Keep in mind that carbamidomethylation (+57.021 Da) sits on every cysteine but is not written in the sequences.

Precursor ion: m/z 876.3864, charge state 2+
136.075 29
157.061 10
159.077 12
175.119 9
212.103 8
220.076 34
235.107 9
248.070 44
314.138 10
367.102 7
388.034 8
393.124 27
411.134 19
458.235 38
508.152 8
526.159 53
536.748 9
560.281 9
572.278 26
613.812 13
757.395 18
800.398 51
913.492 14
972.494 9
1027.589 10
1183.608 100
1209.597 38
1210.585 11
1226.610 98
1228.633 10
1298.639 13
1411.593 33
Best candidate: CSYDPDTLGK(+43.01)NPEGR
Chance of being right: 0.85
Modifications: carbamylation on K10
Elemental formula: C71H110N22O28S
Matched intensity: 66%
Bonds covered: 8 of 14
Residues the ladder does not order: C1-S2, P5-T7, G9-K10, P12-G14
Peak annotations:
y1	175.119
y4	458.235
y5	572.278
y7	800.398
y8	913.492
y11	1226.610
y11^2	613.812
b2	248.070
b3	411.134
b4	526.159
y11-NH3	1209.597
b3-H2O	393.124
b4-H2O	508.152
a2	220.076
NP internal	212.103
PDT internal	314.138
imm. Y	136.075

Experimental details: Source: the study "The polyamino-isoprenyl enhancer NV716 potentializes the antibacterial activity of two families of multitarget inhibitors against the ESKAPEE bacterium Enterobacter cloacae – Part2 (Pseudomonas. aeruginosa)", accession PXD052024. The biological source of the sample is Pseudomonas aeruginosa BWHPSA046. Lysate (1 mg/mL) incubated with CyC32yne 200 µM or DMSO overnight; click reaction with desthiobiotin-PEG3-azide; acetone precipitation; streptavidin enrichment; in-gel trypsin digestion; nanoLC-MS/MS on Q Exactive Plus (HCD). The sample: strain: PAO1; material: total cell lysate; extract: streptavidin enrichment of desthiobiotin-clicked proteins. The proteins underwent trypsin digestion. Instrument for these spectra: Q Exactive Plus. Fragments with a clear isotope pattern were recalculated as singly charged ions.